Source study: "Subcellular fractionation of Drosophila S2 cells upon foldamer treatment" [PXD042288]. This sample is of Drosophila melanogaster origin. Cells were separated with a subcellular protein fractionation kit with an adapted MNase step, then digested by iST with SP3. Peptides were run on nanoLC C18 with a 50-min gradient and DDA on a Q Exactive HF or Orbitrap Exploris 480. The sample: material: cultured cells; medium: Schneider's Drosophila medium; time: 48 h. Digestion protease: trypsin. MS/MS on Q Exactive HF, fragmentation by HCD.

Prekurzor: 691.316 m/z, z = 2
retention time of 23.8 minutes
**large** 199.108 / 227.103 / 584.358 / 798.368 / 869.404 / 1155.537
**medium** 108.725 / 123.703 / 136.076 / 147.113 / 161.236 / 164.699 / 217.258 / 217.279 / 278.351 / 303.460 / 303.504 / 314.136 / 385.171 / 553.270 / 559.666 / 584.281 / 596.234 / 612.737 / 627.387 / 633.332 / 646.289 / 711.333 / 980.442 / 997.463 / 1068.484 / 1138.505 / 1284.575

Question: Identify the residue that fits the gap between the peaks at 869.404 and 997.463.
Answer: Peak-to-peak difference 128.059; matches glutamine (Q), residue mass 128.059.

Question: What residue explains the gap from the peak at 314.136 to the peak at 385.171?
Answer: For a gap of 71.035, the match is alanine (A), with residue mass 71.037.

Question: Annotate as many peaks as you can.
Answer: imm(Y) (136.076), y1 (147.113), a2 (199.108), b2 (227.103), b3 (314.136), b4 (385.171), y4 (553.270), y6 (711.333), y7 (798.368), y8 (869.404), y9-NH3 (980.442), y9 (997.463), y11-NH3 (1138.505), y11 (1155.537), y12 (1284.575)

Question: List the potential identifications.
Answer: PESAQASGTNYEK 99%

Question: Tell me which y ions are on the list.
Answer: y1, y4, y6, y7, y8, y9, y11 and y12.

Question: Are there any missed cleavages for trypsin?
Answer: Missed cleavages: none.

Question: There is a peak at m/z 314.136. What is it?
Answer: The annotation at m/z 314.136 is b3, which stands for the first 3 residues (PES), charge 1+.

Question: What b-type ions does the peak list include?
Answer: b2, b3 and b4.